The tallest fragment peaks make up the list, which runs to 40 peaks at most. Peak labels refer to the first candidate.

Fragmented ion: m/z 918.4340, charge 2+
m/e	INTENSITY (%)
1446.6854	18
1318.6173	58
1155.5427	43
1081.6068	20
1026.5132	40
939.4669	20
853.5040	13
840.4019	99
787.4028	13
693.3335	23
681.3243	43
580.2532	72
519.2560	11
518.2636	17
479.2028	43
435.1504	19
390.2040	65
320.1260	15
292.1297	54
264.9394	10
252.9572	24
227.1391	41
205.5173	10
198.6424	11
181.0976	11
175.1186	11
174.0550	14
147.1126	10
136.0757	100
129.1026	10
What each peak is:
136.0757	immonium Y
175.1186	y1
227.1391	b2
292.1297	internal-YQ
390.2040	b3
479.2028	y4
518.2636	b4
580.2532	y5
681.3243	b5
693.3335	y6
840.4019	y7
939.4669	y8
1026.5132	y9
1155.5427	y10
1318.6173	y11
1446.6854	y12
Candidate: (+42.01)-ALYQYESVFITGC(+57.02)SR (0.99)
Elemental formula: C82H122N20O26S; Calculated mass: 1834.8560 Da; Mass error: -1.4 ppm; Share of listed intensity explained: 80%; Bonds covered: 11 of 14; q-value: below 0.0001; Protein: C-factor (NEMVEDRAFT_v1g158927, A7RI22); Protein positions: 2-16; Neutral mass: 1834.853 Da

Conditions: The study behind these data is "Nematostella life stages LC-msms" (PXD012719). The sample under study is from Nematostella vectensis. Proteolysis was carried out with trypsin. Mass spectrometer: Q Exactive. Fragmentation method: HCD.